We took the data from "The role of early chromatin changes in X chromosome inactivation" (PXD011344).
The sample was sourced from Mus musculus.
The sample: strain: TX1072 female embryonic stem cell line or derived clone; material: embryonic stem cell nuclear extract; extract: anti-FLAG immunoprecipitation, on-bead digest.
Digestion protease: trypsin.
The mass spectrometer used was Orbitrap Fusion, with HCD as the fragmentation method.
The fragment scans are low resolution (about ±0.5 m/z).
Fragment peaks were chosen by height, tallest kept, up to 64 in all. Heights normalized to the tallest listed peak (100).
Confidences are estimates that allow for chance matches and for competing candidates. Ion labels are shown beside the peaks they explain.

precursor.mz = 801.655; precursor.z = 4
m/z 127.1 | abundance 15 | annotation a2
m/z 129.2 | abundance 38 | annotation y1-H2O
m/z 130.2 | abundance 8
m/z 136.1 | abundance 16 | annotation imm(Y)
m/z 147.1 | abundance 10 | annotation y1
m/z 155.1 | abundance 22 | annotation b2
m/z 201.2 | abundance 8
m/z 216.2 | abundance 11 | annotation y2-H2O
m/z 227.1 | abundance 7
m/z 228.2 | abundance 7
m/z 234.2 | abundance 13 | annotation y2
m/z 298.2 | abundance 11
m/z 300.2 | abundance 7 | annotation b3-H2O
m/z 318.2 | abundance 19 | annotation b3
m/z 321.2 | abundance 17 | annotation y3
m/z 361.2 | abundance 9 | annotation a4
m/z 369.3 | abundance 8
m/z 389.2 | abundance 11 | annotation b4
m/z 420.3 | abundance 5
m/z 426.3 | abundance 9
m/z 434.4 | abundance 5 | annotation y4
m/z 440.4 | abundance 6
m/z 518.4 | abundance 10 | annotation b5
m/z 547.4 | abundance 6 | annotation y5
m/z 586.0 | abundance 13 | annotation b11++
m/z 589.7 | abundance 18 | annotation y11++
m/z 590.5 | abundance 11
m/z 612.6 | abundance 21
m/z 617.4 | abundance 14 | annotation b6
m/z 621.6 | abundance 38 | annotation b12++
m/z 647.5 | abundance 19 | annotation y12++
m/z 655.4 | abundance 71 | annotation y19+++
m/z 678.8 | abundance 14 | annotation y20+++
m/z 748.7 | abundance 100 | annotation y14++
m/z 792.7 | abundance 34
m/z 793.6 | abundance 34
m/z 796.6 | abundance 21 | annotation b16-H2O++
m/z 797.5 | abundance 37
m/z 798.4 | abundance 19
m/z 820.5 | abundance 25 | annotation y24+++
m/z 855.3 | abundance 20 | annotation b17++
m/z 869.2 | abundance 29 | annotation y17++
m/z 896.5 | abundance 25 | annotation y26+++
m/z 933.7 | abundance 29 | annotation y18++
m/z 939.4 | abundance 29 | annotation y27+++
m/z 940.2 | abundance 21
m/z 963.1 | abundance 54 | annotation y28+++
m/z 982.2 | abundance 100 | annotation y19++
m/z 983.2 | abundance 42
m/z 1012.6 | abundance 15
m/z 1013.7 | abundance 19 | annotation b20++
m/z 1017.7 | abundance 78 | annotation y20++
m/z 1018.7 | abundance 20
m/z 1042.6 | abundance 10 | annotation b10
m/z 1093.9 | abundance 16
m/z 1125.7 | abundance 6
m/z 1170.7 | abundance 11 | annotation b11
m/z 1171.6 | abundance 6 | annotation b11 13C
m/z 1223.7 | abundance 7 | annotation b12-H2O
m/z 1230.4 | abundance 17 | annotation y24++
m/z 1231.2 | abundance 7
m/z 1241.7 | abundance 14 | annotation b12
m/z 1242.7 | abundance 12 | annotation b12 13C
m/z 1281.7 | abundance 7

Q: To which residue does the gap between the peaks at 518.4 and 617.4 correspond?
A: Taking the difference yields 99.0, in agreement with valine (V), residue mass 99.1.

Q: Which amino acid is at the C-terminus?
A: Residue: lysine (K).

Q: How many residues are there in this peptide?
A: It contains 31 residues.

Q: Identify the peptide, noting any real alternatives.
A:
1. GPYAEVKPLSKAPEAAVSDDGKSDDELLSSK (99%)

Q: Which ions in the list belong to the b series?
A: b2, b3, b4, b5, b6, b10, b11, b12, b17 and b20.